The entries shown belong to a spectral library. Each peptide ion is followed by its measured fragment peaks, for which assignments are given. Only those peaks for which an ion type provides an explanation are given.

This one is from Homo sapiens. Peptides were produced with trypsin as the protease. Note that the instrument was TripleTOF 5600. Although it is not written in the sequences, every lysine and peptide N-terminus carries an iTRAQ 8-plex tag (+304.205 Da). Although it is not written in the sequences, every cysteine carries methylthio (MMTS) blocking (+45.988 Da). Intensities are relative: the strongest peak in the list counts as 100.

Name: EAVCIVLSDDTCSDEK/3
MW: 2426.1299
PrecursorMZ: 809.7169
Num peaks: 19
203.065 12 internal-SD
217.084 18 internal-DT
434.250 38 b1
451.319 52 y1
505.293 50 b2
576.375 11 a3
580.367 32 y2
604.359 54 b3
725.360 14 a4
753.363 100 b4
782.408 22 y4
838.445 11 a5
866.442 84 b5
931.422 16 y5
965.516 65 b6
1032.447 8 y6
1078.585 8 b7
1147.513 9 y7
1262.499 3 y8
How sure: confident, 99%

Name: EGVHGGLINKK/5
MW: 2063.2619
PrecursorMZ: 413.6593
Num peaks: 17
110.073 90 imm H
252.110 15 internal-HGG
305.212 19 cleaved tag
434.254 28 b1
451.315 62 y1
491.273 73 b2
562.348 41 a3
590.343 92 b3
727.404 29 b4
784.424 34 b5
813.453 4 a6
841.446 100 b6
883.614 9 y2
926.531 35 a7
954.530 41 b7
997.662 7 y3
1067.610 7 b8
How sure: confident, 99%